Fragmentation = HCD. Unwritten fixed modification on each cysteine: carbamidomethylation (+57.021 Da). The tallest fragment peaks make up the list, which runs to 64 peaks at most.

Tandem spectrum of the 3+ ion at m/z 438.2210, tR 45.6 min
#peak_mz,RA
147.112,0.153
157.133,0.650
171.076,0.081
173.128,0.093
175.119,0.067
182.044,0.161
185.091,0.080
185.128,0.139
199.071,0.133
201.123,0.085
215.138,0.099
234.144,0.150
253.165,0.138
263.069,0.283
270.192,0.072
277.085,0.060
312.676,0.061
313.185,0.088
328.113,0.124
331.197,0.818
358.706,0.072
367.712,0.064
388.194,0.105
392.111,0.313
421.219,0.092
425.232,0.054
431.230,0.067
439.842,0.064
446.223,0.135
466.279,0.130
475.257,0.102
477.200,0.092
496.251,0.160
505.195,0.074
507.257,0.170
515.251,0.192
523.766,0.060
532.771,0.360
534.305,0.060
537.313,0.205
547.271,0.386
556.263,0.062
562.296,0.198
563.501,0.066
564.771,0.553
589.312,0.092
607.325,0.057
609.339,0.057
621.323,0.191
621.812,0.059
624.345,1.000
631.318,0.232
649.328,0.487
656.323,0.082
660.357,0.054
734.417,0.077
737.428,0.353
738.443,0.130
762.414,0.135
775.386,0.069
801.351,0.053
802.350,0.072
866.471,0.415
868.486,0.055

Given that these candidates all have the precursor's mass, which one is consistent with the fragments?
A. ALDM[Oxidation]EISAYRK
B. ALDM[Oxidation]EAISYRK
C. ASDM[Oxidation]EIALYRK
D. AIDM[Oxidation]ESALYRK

Candidate A, ALDM[Oxidation]EISAYRK. A count of matched b and y ions gives 10 for A, 8 for B, 3 for C and 8 for D.

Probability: 90%
Matched peaks: 147.112 y_1+, 157.133 a_2+, 185.128 b_2+, 312.676 y_5++, 392.111 int(DM[Oxidation]E), 466.279 y_3+, 475.257 y_8-CH4SO++, 477.200 int(M[Oxidation]EIS), 505.195 int(LDM[Oxidation]E), 507.257 y_8++, 532.771 y_9-CH4SO++, 537.313 y_4+, 564.771 y_9++, 607.325 y_5-NH3+, 624.345 y_5+, 737.428 y_6+, 866.471 y_7+